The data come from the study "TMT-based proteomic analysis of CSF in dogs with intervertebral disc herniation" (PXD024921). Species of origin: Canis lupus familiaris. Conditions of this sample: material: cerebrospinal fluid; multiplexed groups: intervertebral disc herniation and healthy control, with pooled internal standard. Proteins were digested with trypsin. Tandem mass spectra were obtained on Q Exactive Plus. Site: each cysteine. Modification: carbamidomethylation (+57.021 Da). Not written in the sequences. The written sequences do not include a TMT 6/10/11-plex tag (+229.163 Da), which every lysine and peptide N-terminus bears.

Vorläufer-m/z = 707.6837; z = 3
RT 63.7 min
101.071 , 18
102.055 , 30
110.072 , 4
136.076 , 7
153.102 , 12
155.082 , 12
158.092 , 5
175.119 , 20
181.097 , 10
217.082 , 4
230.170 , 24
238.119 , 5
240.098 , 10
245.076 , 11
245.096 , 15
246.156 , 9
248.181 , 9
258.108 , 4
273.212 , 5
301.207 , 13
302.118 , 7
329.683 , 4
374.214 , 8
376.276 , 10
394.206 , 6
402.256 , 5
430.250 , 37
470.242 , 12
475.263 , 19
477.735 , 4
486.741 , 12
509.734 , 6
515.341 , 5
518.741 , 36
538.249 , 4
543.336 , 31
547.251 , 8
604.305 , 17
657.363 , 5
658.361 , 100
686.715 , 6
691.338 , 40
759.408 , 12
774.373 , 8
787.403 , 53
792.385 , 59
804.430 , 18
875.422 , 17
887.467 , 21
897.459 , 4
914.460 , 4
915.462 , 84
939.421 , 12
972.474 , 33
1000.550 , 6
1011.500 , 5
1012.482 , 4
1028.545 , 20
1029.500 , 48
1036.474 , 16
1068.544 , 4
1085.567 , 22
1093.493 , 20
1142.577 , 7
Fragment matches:
175.119,y1
246.156,y2
374.214,y3
475.263,y4
604.305,y5
691.338,y6
792.385,y7
939.421,y8
1036.474,y9
518.741,y9^2
1093.493,y10
547.251,y10^2
301.207,b1
430.250,b2
543.336,b3
658.361,b4
787.403,b5
915.462,b6
1028.545,b7
1085.567,b8
158.092,y1-NH3
774.373,y7-H2O
875.422,y8-CH4SO
972.474,y9-CH4SO
486.741,y9-CH4SO^2
509.734,y9-H2O^2
1029.500,y10-CH4SO
538.249,y10-H2O^2
1142.577,y11-CH4SO
897.459,b6-H2O
1068.544,b8-NH3
273.212,a1
402.256,a2
515.341,a3
759.408,a5
887.467,a6
1000.550,a7
155.082,internal-GP
217.082,internal-SE
240.098,internal-EQ-H2O
245.076,internal-DE
245.096,internal-PM[Oxidation]
258.108,internal-EQ
302.118,internal-GPM[Oxidation]
101.071,immonium Q
102.055,immonium E
230.170,intact tag
Suggested sequence: AELDEQLGPM[Oxidation]TSETQAR
Estimated probability: 0.99
Also possible: none close
Elemental formula: C84[13C]4H146N23[15N]O34S; Monoisotopic mass: 2120.0259 Da; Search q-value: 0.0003; Observed mass: 2120.029 Da